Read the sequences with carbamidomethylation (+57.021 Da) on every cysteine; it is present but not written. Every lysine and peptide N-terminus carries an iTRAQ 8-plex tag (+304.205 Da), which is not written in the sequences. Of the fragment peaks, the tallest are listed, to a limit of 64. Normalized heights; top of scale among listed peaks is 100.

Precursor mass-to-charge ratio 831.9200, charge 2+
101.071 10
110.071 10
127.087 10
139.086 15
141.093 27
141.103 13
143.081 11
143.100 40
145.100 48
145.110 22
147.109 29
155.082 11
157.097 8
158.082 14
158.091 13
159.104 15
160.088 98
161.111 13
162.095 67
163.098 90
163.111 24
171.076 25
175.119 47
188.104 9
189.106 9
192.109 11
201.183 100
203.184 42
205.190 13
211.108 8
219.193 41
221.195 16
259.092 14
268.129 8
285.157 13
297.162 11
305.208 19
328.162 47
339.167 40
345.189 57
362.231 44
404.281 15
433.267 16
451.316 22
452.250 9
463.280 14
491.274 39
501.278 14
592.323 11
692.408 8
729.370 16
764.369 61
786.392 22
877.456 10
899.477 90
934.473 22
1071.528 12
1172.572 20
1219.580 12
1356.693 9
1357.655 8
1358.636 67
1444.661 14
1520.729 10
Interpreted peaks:
* 158.091 = y1-NH3+
* 175.119 = y1+
* 328.162 = y3-NH3+
* 345.189 = y3+
* 362.231 = b1+
* 463.280 = a2+
* 491.274 = b2+
* 501.278 = y5+
* 592.323 = b3+
* 729.370 = y7+
* 764.369 = b5+
* 786.392 = y8+
* 877.456 = b6+
* 899.477 = y9+
* 934.473 = b7+
* 1071.528 = y11+
* 1172.572 = y12+
* 1219.580 = b10+
ID: GETGDLGPMGVP[+15.9949]GR, 99%
Elemental formula: C62[13C]7H115N20[15N]O24S; Theoretical neutral mass: 1661.8350 Da; Precursor error: -5.7 ppm; Protein: Collagen alpha-3(VI) chain (COL6A3, P12111); Residues: 2171-2184; Taxon: Homo sapiens; Neutral mass: 1661.825 Da

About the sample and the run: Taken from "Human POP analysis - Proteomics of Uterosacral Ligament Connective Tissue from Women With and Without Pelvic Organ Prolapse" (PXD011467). The sample derives from Homo sapiens. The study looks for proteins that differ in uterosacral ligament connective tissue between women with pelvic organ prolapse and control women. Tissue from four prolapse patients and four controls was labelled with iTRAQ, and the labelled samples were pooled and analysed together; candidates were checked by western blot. Enzyme: trypsin. Instrument | Q Exactive.